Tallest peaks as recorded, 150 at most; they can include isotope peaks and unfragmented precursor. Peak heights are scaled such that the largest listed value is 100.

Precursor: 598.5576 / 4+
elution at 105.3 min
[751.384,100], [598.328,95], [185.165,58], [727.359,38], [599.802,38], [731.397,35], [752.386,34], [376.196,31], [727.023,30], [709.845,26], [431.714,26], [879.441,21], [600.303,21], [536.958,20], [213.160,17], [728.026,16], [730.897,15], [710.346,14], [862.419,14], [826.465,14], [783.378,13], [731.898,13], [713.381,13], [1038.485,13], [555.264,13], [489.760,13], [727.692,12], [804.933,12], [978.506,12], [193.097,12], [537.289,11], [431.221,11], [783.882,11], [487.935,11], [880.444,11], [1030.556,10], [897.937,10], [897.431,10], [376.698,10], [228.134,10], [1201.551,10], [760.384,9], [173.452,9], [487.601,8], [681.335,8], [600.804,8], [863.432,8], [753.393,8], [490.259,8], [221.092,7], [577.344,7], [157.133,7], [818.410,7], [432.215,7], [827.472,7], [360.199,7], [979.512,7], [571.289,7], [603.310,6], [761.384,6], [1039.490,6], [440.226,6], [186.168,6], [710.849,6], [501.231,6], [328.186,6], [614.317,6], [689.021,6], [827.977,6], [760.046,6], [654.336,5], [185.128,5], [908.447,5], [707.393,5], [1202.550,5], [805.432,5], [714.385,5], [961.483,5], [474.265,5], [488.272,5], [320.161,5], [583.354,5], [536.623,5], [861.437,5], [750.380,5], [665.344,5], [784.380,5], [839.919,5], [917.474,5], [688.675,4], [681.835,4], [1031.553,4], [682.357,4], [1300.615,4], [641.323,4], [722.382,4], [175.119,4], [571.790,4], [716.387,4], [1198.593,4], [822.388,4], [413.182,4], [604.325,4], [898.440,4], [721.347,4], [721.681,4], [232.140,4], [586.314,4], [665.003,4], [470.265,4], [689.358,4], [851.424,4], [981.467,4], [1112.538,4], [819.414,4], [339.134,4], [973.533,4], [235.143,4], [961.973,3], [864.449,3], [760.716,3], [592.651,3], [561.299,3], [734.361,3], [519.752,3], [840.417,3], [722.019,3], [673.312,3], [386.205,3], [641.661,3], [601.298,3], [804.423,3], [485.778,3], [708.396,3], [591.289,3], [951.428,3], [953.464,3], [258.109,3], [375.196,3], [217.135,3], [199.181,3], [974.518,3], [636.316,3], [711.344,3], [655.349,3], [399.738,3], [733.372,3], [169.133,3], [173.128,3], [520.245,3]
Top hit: no confident match
Precursor neutral mass: 2390.201 Da

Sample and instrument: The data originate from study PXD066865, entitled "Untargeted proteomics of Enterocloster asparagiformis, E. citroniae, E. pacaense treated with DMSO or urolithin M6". Sample details: material: cell lysate; treatment: vehicle (DMSO); time: 4 h. The sample was digested using trypsin. MS/MS acquired on Orbitrap Fusion.